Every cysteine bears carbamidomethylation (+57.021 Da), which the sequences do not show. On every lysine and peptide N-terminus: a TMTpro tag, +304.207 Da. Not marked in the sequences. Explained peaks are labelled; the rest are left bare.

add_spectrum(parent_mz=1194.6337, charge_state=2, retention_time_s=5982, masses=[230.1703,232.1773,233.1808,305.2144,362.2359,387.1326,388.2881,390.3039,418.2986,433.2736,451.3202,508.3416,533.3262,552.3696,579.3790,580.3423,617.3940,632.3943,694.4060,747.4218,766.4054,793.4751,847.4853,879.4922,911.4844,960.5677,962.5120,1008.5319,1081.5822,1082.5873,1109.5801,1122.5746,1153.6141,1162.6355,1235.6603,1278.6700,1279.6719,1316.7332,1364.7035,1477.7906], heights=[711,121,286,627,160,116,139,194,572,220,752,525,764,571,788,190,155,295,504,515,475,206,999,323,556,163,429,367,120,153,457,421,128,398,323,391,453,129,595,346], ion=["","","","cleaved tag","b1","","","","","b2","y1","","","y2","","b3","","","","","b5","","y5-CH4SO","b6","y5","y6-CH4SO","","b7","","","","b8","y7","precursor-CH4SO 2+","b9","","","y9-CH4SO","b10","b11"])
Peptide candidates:
1) GAFGEIENIELPM[+15.9949]DTK	secure, 99%
Mods: oxidation on M13
Chemical formula: C93[13C]14H172N20[15N]4O34S
Monoisotopic mass: 2387.2540 Da
Mass error: -0.5 ppm
Bonds covered: 12 of 15
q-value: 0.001
Source protein: Heterogeneous nuclear ribonucleoprotein D-like (HNRNPDL, O14979)
Peptide ends: one end was not made by the enzyme
Residues the ladder does not order: G4-E5, P12-D14

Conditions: Proteolysis was carried out with trypsin. Ions fragmented via HCD.